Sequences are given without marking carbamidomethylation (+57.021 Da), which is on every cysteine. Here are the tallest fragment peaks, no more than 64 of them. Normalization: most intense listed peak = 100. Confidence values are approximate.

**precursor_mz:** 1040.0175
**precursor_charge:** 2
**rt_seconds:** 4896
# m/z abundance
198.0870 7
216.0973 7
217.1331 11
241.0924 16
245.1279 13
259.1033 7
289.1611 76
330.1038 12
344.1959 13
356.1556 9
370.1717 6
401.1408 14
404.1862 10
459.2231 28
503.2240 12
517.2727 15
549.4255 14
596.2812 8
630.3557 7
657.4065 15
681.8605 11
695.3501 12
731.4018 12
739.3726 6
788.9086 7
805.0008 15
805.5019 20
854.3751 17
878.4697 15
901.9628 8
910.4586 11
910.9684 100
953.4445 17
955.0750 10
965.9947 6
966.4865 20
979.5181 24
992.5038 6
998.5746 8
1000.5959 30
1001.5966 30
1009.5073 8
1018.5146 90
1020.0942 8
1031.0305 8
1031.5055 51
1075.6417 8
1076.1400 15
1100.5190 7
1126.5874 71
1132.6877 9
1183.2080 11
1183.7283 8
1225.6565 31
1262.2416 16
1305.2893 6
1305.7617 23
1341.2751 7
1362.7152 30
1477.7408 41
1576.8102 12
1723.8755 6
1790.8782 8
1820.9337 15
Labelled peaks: 289.1611 [y2], 404.1862 [y3], 517.2727 [y4], 630.3557 [y5], 731.4018 [y6], 878.4697 [y7], 979.5181 [y8], 1126.5874 [y9], 1225.6565 [y10], 1362.7152 [y11], 681.8605 [y11++], 1477.7408 [y12], 739.3726 [y12++], 1576.8102 [y13], 788.9086 [y13++], 1723.8755 [y14], 1820.9337 [y15], 910.9684 [y15++], 259.1033 [b2], 356.1556 [b3], 503.2240 [b4], 854.3751 [b7], 953.4445 [b8], 1100.5190 [b9], 1790.8782 [b15], 901.9628 [y15-H2O++], 965.9947 [y16-H2O++], 966.4865 [y16-NH3++], 241.0924 [b2-H2O], 1031.5055 [p-NH3++], 217.1331 [PF-CO internal], 245.1279 [PF internal], 344.1959 [PFV internal], 459.2231 [PFVD internal], 596.2812 [PFVDH internal], 695.3501 [PFVDHV internal]
Possible peptides:
#1 (+43.01)-SQPFVDHVFTFTILDNR 99%
Modifications: carbamylation on the N-terminus
Precursor mass error: -0.8 ppm
Matched intensity: 64%
Bonds covered: 14 of 16
From protein: Ribosome biogenesis protein BRX1 homolog (BRIX1, Q8TDN6)
Order taken from the database: S1-Q2, N16-R17

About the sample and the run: Organism(s): Homo sapiens. Sample details: strain: BT-474; material: cultured breast cancer cells; extract: full proteome, hydrophilic strong anion exchange fractionation; fraction: 12. Enzyme used for proteolysis: trypsin. The fragmentation method was HCD.